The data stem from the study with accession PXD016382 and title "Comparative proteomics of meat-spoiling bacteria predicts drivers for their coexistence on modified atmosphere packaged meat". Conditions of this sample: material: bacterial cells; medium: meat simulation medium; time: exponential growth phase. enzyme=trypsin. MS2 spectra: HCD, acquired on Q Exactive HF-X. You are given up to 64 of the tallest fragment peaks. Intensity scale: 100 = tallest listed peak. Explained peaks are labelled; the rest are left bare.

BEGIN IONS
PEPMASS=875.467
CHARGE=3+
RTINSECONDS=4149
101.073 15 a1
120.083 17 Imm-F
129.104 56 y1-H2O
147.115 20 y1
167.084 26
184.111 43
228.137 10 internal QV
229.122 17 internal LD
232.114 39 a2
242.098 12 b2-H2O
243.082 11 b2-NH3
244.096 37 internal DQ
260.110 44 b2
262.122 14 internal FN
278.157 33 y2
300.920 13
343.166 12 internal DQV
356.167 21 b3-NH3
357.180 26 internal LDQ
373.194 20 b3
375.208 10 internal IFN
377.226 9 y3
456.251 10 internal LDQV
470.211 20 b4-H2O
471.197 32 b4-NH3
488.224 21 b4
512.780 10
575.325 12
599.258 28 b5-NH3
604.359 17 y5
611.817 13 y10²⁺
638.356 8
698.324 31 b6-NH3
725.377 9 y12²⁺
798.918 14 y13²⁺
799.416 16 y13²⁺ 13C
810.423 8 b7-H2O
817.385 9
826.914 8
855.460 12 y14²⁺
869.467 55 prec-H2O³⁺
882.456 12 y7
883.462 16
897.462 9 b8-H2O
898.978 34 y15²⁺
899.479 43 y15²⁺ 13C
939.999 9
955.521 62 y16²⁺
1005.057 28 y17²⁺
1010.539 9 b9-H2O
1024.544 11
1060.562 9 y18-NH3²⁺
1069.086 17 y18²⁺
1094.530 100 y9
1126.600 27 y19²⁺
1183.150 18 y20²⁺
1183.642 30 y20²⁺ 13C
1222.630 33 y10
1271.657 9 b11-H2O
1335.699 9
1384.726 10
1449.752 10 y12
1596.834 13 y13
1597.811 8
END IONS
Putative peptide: QMLDQVLSIFNIKPDYDLNVMK 99%
Matched intensity: 86%
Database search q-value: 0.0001
Stretches of unproven order: Q1-M2, N11-I12, P14-D15, Y16-D17, L18-N19